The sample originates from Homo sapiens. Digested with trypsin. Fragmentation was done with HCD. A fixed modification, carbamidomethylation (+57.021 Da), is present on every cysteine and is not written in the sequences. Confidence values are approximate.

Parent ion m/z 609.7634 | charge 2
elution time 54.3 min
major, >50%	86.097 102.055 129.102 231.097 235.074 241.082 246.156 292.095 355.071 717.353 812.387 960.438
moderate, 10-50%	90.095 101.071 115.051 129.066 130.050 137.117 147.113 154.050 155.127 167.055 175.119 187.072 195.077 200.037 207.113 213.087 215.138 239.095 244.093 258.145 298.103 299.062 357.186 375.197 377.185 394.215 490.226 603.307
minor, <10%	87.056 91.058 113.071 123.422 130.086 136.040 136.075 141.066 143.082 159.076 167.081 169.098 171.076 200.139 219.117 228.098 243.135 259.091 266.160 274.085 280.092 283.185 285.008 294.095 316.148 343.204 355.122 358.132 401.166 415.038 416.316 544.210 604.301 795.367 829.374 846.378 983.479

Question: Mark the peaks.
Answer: 175.119 (y1 +R), 246.156 (y2 +A), 375.197 (y3 +Q[Deamidated]), 490.226 (y4 +D), 603.307 (y5 +L), 717.353 (y6 +N), 960.438 (y9 +GGE), 259.091 (b2 +EE), 357.186 (y3-18), 829.374 (y7-17), 241.082 (b2-18), 298.103 (b3-18), 355.122 (b4-18), 102.055 (a1), 231.097 (a2), 244.093 (internal EGG), 86.097 (imm L/I), 87.056 (imm N)

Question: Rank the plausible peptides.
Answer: EEGGENLDQ[Deamidated]AR
Match confidence: 0.99
Alternatives: -

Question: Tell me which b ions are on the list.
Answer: b2.

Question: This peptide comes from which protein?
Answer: Annexin A6 (ANXA6, P08133), residues 510 to 520.

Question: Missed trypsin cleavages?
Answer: Missed cleavages: none.

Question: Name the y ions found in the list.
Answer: y1, y2, y3, y4, y5, y6 and y9.